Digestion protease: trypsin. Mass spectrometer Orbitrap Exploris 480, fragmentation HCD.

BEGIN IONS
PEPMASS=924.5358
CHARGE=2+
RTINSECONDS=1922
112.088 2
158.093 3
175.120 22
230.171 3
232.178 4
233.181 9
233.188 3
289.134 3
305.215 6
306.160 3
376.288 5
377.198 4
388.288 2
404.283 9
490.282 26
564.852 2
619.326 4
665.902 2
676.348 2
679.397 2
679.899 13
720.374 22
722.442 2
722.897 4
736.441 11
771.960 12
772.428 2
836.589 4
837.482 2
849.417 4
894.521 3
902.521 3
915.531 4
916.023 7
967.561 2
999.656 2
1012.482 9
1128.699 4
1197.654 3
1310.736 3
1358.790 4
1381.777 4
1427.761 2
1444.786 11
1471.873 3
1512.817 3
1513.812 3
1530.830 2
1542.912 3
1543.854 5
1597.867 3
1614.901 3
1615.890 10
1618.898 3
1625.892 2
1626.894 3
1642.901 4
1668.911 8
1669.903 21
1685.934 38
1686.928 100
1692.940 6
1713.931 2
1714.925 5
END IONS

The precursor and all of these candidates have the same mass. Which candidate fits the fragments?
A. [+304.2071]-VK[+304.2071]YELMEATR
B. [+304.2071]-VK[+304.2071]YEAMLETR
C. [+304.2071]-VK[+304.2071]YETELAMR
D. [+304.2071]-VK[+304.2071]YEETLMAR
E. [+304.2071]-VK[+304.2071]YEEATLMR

Selected: C, [+304.2071]-VK[+304.2071]YETELAMR. Match counts for b and y ions: 11 for A, 12 for B, 21 for C, 17 for D and 14 for E.

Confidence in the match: secure, 99%
Identified fragments: 175.120 -> y1, 306.160 -> y2, 377.198 -> y3, 490.282 -> y4, 619.326 -> y5, 720.374 -> y6, 849.417 -> y7, 1012.482 -> y8, 1444.786 -> y9, 722.897 -> y9 2+, 404.283 -> b1, 836.589 -> b2, 999.656 -> b3, 1128.699 -> b4, 1358.790 -> b6, 679.899 -> b6 2+, 1471.873 -> b7, 736.441 -> b7 2+, 1542.912 -> b8, 771.960 -> b8 2+, 837.482 -> b9 2+, 158.093 -> y1-NH3, 289.134 -> y2-NH3, 1427.761 -> y9-NH3, 376.288 -> a1, 915.531 -> p-H2O 2+, 916.023 -> p-NH3 2+, 112.088 -> imm. R-NH3, 305.215 -> cleaved tag